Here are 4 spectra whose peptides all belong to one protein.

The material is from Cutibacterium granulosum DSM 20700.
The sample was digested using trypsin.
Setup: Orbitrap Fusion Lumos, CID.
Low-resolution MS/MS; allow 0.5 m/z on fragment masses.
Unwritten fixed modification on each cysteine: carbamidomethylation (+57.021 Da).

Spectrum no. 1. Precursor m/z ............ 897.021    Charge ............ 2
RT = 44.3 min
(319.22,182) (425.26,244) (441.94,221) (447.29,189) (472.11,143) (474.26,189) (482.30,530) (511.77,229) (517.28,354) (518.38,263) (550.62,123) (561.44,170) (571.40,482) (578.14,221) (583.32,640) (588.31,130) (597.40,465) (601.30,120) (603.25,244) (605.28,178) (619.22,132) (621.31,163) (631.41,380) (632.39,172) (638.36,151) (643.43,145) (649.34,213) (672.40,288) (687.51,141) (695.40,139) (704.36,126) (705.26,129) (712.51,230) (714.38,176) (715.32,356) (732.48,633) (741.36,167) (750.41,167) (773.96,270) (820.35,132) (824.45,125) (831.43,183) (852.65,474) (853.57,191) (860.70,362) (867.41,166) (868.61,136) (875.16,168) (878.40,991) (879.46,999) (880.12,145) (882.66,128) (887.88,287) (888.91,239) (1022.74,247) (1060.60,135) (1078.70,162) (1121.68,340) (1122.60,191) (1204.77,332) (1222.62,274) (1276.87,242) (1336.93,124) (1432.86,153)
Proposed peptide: RTSGDVVHGLVTPLLTK [firm]
Marked peaks: 474.26 y4; 517.28 b5; 571.40 y5; 588.31 a6; 672.40 y6; 687.51 a7 or y13-18^2+; 715.32 b7; 852.65 b8; 853.57 b8 isotope; 887.88 precursor-18^2+; 1022.74 b10; 1060.60 y10-18; 1078.70 y10; 1121.68 b11; 1122.60 b11 isotope; 1204.77 b12-18; 1222.62 b12; 1276.87 y12; 1432.86 b14

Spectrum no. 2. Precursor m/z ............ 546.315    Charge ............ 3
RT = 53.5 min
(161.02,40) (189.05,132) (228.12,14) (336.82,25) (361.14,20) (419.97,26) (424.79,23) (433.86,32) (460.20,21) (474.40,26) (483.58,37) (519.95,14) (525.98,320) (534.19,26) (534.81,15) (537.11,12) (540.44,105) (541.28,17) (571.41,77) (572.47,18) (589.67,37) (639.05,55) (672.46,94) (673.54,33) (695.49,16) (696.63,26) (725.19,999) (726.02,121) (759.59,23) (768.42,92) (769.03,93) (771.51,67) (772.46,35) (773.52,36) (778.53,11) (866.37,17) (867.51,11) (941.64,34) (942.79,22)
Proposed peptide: TSGDVVHGLVTPLLTK [firm]
Marked peaks: 161.02 a2; 189.05 b2; 336.82 y6^2+; 361.14 b4; 424.79 b9-18^2+; 460.20 b5; 571.41 y5; 572.47 y5 isotope; 589.67 y11^2+; 672.46 y6; 673.54 y6 isotope; 696.63 y13^2+; 725.19 y14^2+; 759.59 y15-18^2+; 768.42 y15^2+; 771.51 y7; 772.46 y7 isotope; 866.37 b9; 867.51 b9 isotope; 941.64 y9; 942.79 y9 isotope

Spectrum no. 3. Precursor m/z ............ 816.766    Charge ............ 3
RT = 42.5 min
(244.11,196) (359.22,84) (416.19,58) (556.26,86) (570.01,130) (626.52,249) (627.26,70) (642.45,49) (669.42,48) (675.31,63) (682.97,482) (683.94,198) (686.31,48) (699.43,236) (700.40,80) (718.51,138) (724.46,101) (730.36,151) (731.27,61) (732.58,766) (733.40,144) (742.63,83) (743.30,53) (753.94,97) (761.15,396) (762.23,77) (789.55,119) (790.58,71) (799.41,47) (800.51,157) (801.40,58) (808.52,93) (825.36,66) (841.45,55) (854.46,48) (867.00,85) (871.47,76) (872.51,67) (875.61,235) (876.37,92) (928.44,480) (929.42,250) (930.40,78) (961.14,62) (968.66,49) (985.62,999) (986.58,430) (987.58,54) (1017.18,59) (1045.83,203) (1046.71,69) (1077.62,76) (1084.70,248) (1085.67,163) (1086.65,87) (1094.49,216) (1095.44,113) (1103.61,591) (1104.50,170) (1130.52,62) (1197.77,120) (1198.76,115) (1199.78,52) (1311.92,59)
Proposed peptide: AMQEHGHHPLLLVGGATGLIGDPK [firm]
Marked peaks: 244.11 y2; 359.22 y3; 416.19 y4; 570.01 b10^2+; 626.52 b11^2+; 642.45 y6; 682.97 b12^2+; 699.43 y7; 700.40 y7 isotope; 732.58 b13^2+; 761.15 y16^2+ or b14^2+; 789.55 b15^2+; 800.51 y8; 801.40 y8 isotope; 854.46 y9-17; 871.47 y9; 875.61 b17^2+; 928.44 b8; 929.42 b8 isotope; 985.62 y11; 986.58 y11 isotope; 1017.18 b20^2+; 1045.83 b21^2+; 1084.70 y12; 1085.67 y12 isotope; 1197.77 y13

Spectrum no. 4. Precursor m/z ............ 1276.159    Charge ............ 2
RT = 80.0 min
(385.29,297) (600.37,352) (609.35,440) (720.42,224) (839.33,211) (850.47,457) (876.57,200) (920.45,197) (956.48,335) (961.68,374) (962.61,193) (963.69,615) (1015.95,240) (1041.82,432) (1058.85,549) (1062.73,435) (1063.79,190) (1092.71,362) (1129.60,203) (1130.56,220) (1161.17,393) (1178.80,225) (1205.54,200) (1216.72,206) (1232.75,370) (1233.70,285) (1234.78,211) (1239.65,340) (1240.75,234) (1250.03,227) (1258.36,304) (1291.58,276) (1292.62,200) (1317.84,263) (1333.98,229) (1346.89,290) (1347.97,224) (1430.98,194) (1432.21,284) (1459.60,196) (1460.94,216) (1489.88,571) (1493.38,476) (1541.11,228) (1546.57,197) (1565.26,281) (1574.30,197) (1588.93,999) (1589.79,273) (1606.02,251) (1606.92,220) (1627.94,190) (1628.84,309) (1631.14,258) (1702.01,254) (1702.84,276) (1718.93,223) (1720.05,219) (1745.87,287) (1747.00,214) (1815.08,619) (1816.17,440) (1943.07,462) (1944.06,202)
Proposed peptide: RLDSGISFSEFSYVLLQSLDFK [firm]
Marked peaks: 385.29 b3; 609.35 y5; 720.42 y6-17; 850.47 y7; 876.57 b8; 963.69 y8 or b9; 1062.73 y9; 1063.79 y9 isotope; 1092.71 b10; 1239.65 b11; 1240.75 b11 isotope; 1489.88 b13; 1588.93 y13; 1589.79 y13 isotope; 1702.01 b15; 1702.84 b15 isotope; 1815.08 b16; 1816.17 b16 isotope; 1943.07 b17; 1944.06 b17 isotope

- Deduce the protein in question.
  Tyrosine--tRNA ligase (tyrS, U1F7P7).

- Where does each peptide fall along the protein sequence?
  AMQEHGHHPLLLVGGATGLIGDPK (58-81), RLDSGISFSEFSYVLLQSLDFK (156-177), RTSGDVVHGLVTPLLTK (207-223), TSGDVVHGLVTPLLTK (208-223).

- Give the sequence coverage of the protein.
  The sequence coverage is 63 of 418 residues, equal to 15%.